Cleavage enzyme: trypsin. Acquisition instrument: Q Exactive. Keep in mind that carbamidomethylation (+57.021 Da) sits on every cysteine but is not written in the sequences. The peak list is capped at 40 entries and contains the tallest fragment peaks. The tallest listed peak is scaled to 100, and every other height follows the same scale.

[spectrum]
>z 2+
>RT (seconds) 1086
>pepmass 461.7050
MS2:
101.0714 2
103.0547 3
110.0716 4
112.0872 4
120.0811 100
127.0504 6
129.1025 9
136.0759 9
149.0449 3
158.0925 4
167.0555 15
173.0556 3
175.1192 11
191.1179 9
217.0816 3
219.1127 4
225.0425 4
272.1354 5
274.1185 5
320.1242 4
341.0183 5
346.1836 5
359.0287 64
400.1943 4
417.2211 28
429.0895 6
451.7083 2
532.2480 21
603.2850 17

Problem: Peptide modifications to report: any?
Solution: No, there is none to report.

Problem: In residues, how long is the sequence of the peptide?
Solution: 9 residues.

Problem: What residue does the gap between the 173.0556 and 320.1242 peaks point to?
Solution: The match is phenylalanine (F): gap 147.0686, residue mass 147.0684.

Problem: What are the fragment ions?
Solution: 175.1192 -> y(1) +R | 346.1836 -> y(3) +GN | 417.2211 -> y(4) +A | 532.2480 -> y(5) +D | 603.2850 -> y(6) +A | 173.0556 -> b(2) +GD | 320.1242 -> b(3) +F | 158.0925 -> y(1)-NH3 | 272.1354 -> y(2)-NH3 | 400.1943 -> y(4)-NH3 | 191.1179 -> int. FA-CO | 219.1127 -> int. FA | 112.0872 -> imm R-NH3 | 120.0811 -> imm F

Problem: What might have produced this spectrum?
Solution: GDFADAGNR - 99%

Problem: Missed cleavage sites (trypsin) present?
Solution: No missed cleavages.

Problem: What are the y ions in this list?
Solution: y1, y3, y4, y5 and y6.

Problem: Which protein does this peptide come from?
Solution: Fibrinogen alpha chain (FGA, A0A3Q2HTG2), residues 112 to 120.